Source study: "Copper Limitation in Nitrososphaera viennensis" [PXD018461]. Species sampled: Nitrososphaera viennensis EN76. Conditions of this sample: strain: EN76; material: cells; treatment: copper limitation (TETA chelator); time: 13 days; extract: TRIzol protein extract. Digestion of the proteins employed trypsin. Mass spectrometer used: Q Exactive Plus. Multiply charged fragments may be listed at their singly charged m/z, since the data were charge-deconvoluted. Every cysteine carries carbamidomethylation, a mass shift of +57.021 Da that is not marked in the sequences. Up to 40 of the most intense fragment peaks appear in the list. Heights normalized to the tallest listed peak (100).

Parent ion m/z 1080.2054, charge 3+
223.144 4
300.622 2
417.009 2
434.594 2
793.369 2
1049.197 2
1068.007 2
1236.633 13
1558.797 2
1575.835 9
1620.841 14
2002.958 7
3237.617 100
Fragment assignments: 1236.633 y11, 1620.841 y14 +LRD, 2002.958 b16
Leading candidate: LLEEEEMLFQQIDLRDYTGRSPSALER [60%]
Measured neutral mass: 3237.594 Da